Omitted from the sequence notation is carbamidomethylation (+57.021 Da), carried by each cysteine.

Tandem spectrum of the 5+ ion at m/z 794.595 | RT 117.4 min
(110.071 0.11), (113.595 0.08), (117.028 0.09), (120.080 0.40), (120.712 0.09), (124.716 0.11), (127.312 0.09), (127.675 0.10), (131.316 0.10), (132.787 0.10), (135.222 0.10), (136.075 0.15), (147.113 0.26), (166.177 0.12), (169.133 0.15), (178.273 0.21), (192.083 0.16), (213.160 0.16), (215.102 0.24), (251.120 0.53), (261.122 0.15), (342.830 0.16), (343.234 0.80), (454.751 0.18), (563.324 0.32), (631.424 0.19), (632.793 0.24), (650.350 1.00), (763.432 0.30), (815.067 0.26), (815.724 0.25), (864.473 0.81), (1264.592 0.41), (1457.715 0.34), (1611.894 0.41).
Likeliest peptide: MFSTGNHPVEM[Oxidation]LLPLHHLMEAGFDVDVATLSGYPVK (0.35) / M[Oxidation]FSTGNHPVEMLLPLHHLMEAGFDVDVATLSGYPVK (0.15) / MFSTGNHPVEMLLPLHHLM[Oxidation]EAGFDVDVATLSGYPVK (0.10)
These differ only in where the modification sits.
Neutral mass: 3967.939 Da
Explained peaks (first sequence): 110.071 H immonium; 120.080 F immonium; 136.075 Y immonium; 147.113 y1; 215.102 DV internal; 251.120 a2; 261.122 YP internal; 343.234 y3; 563.324 y5; 650.350 y6; 763.432 y7; 864.473 y8

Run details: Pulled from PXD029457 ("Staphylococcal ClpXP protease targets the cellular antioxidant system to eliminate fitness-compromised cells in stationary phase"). The material is from Staphylococcus aureus. For digestion, trypsin was used. The spectra were recorded on Orbitrap Fusion Lumos.